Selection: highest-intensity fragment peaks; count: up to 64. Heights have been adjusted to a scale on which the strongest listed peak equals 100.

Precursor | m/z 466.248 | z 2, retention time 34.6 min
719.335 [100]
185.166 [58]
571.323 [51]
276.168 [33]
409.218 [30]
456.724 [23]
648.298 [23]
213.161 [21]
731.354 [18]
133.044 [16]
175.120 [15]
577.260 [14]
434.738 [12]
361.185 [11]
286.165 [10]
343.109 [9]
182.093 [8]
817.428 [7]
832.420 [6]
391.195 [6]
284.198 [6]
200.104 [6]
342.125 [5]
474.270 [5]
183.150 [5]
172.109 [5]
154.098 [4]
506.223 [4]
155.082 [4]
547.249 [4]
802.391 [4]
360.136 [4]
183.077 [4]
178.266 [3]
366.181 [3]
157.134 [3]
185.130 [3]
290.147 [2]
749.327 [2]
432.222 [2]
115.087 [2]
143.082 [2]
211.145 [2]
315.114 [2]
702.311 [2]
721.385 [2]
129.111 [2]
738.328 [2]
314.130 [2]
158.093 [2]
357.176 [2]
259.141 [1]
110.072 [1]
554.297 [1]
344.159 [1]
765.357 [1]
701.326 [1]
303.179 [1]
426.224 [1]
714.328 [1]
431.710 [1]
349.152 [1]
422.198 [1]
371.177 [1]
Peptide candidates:
1. VIAAADDTR | very strong
Molecular formula: C38H66N12O15
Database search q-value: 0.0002
Organism: Rhizobium etli
Measured neutral mass: 930.481 Da
Residues whose order the peaks leave open: none
Fragment annotation:
internal AA-CO	115.087
internal AA	143.082
internal IA-CO	157.134
y1-NH3	158.093
y1	175.120
internal IA	185.130
a2	185.166
b2	213.161
y2-NH3	259.141
y2	276.168
b3	284.198
y3	391.195
y4	506.223
y5	577.260
y6	648.298
y7-H2O	701.326
y7-NH3	702.311
y7	719.335
y8	832.420
Probable co-eluting peptide: QAC(cam)PIADR, 2+, precursor 465.73. Ions: b2 200.104, y2 290.147, b3 360.136, y3 361.185, y4 474.270, y5 571.323, y6 731.354, y7 802.391

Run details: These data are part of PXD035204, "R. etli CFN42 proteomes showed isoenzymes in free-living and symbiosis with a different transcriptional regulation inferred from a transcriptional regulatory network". In terms of species, the sample is from Rhizobium etli CFN 42. Sample details: strain: CFN42; material: bacteroids from root nodules; setting: symbiosis with Phaseolus vulgaris; time: 18 days post-inoculation. Digestion protease: trypsin. These are HCD spectra acquired on LTQ.